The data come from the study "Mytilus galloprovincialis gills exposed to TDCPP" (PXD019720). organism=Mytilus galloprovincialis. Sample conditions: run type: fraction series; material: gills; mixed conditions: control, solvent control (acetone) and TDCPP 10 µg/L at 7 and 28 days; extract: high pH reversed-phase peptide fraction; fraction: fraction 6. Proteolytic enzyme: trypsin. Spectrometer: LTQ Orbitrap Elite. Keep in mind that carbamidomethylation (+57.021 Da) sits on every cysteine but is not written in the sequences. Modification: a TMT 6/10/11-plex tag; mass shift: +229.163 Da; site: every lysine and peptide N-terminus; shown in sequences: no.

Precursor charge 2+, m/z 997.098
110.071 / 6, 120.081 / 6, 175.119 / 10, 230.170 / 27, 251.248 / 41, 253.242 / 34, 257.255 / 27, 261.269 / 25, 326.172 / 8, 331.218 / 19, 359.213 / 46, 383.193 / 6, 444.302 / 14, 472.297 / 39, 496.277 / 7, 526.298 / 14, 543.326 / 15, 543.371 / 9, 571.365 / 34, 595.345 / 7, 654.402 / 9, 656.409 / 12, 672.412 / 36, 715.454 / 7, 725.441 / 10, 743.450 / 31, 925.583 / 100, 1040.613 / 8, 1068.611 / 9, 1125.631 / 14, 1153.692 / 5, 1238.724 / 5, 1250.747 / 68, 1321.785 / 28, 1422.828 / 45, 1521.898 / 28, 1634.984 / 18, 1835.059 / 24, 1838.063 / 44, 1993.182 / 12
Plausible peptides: {"ELVTAPLDGLVLPGITR": "near certain"}
Chemical formula: C88[13C]4H158N21[15N]O26
Theoretical neutral mass: 1992.1822 Da
Bond coverage: 13 of 16
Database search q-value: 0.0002
Residues the ladder does not order: P13-T16
Peaks accounted for:
110.071 / 6 <n/a>, 120.081 / 6 <n/a>, 175.119 / 10 <y1>, 230.170 / 27 <tag ion>, 251.248 / 41 <n/a>, 253.242 / 34 <n/a>, 257.255 / 27 <n/a>, 261.269 / 25 <n/a>, 326.172 / 8 <int(PLD)>, 331.218 / 19 <a1>, 359.213 / 46 <b1>, 383.193 / 6 <int(PLDG)>, 444.302 / 14 <a2>, 472.297 / 39 <b2>, 496.277 / 7 <int(PLDGL)>, 526.298 / 14 <y5-17>, 543.326 / 15 <y5>, 543.371 / 9 <a3>, 571.365 / 34 <b3>, 595.345 / 7 <int(PLDGLV)>, 654.402 / 9 <b4-18>, 656.409 / 12 <y6>, 672.412 / 36 <b4>, 715.454 / 7 <a5>, 725.441 / 10 <b5-18>, 743.450 / 31 <b5>, 925.583 / 100 <y9>, 1040.613 / 8 <y10>, 1068.611 / 9 <b8>, 1125.631 / 14 <b9>, 1153.692 / 5 <y11>, 1238.724 / 5 <b10>, 1250.747 / 68 <y12>, 1321.785 / 28 <y13>, 1422.828 / 45 <y14>, 1521.898 / 28 <y15>, 1634.984 / 18 <y16>, 1835.059 / 24 <n/a>, 1838.063 / 44 <n/a>, 1993.182 / 12 <prec>